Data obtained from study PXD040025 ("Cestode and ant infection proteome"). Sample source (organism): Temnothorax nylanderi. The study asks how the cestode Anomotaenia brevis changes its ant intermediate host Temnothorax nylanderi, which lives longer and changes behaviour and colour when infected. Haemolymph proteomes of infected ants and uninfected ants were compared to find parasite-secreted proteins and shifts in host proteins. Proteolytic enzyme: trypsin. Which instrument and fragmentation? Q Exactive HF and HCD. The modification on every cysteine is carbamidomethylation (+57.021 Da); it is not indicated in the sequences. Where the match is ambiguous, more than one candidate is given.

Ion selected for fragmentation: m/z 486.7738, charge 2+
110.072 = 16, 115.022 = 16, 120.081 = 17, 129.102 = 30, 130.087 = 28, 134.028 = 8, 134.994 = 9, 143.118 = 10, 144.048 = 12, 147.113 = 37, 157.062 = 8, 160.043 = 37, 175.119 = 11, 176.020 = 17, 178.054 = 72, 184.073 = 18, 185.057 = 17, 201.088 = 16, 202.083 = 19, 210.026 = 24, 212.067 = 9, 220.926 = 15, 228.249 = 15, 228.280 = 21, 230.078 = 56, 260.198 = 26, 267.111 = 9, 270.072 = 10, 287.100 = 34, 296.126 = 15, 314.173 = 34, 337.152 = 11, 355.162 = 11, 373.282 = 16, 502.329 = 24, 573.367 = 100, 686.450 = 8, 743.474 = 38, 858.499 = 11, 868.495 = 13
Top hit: DNGIALTLR - strong, 90%
Modified residues: none; Monoisotopic mass: 971.5400 Da; Bond coverage: 5 of 8; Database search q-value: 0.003; Precursor neutral mass: 971.533 Da
Ion assignments: y1 at 175.119; a2 at 202.083; b2-H2O at 212.067; b2 at 230.078; b3-NH3 at 270.072; b3 at 287.100; y4 at 502.329; y5 at 573.367; y6 at 686.450; y7 at 743.474